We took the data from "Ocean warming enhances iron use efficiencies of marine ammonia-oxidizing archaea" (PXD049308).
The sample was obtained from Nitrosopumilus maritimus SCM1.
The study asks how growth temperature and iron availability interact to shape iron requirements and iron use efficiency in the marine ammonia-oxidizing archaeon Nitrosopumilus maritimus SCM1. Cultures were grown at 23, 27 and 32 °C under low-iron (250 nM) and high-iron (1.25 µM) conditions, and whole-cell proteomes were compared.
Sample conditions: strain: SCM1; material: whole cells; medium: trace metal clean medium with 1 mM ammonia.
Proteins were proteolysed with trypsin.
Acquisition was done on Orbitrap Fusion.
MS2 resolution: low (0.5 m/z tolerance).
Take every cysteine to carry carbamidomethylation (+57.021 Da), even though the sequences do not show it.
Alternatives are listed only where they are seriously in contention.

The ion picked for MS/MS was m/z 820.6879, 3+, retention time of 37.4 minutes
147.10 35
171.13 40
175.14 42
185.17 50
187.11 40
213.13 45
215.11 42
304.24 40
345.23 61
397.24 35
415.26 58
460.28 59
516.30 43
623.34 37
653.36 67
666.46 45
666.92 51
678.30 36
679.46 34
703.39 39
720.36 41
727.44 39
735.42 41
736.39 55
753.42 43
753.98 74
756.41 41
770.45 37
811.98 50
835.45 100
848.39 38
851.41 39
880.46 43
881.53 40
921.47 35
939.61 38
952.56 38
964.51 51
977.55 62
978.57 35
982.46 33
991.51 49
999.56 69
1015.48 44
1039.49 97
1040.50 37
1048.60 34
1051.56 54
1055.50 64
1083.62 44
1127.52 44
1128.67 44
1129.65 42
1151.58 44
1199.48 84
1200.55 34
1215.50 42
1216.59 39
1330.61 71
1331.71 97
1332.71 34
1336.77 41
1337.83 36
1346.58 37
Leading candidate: GAAGSAIQNMNVM(+15.99)CGFDEMDGLR, 50%; alternatively GAAGSAIQNM(+15.99)NVMCGFDEMDGLR, 40%; alternatively GAAGSAIQNMNVMCGFDEM(+15.99)DGLR, 5%
Protein match: Putative [LysW]-L-2-aminoadipate/[LysW]-L-glutamate phosphate reductase (lysY, A9A1K6); Position in protein: 319-341; Taxon: Nitrosopumilus maritimus; Neutral mass: 2459.042 Da
Fragment assignments, assuming the first: 835.45: y7 | 1039.49: y9 | 1199.48: y10 | 345.23: y3 | 460.28: y4 | 415.26: b6 | 1015.48: b11 | 175.14: y1 | 720.36: y6 | 1346.58: y11 | 770.45: b9 | 1040.50: y9 M+1 | 397.24: b6-H2O | 1200.55: y10 M+1 | 982.46: y8